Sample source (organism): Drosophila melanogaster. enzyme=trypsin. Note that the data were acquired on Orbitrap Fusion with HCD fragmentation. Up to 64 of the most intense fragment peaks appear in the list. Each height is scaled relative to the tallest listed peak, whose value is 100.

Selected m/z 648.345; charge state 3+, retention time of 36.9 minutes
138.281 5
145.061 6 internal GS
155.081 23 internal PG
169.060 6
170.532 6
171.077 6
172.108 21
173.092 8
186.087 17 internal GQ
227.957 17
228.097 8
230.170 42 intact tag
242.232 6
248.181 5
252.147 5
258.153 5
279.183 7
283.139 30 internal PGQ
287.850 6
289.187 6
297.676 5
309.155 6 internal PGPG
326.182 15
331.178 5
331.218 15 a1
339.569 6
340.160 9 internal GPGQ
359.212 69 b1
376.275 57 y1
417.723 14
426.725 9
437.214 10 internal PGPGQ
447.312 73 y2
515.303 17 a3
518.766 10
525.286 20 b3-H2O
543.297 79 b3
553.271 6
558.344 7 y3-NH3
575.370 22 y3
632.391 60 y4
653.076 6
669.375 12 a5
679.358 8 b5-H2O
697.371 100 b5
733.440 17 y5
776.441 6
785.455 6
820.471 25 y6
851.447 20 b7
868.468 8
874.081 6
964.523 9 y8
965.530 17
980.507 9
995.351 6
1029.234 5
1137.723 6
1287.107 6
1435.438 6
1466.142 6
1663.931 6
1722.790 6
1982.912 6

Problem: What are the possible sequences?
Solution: {"[TMT6plex]-EPSPGPGQGSSTGQAK[TMT6plex]": "confident, 99%"}

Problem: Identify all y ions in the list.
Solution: y1, y2, y3, y4, y5, y6 and y8.

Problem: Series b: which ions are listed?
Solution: b1, b3, b5 and b7.

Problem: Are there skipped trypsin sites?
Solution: None present.